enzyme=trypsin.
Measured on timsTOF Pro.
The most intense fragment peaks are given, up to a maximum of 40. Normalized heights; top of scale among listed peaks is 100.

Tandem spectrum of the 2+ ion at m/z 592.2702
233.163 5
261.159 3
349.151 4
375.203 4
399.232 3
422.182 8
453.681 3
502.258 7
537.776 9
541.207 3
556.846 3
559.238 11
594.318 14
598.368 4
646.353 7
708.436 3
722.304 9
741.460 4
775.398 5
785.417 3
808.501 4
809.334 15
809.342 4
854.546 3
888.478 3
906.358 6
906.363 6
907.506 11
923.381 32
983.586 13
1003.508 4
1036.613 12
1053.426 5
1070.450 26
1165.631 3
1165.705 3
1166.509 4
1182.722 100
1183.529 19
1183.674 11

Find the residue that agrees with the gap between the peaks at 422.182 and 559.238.
That is a gap of 137.056, so it matches histidine (H) (residue mass 137.059).

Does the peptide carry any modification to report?
The answer is yes: carbamidomethylation on C7.

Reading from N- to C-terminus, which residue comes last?
Arginine [R].

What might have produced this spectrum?
IFNSYHC[Carbamidomethyl]SR
Certainty: 99%

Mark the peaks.
233.163 [a2], 261.159 [b2], 349.151 [internal FNS], 375.203 [b3], 422.182 [y3], 453.681 [y7-NH3²⁺], 559.238 [y4], 722.304 [y5], 809.334 [y6], 906.358 [y7-NH3], 923.381 [y7], 1053.426 [y8-NH3], 1070.450 [y8], 1183.529 [precursor]
Likely interfering peptide: AKELRPIVEK, charge 2, m/z 591.86; its peaks: 598.368 [b5], 741.460 [y6], 808.501 [b7], 854.546 [y7], 983.586 [y8], 1036.613 [b9]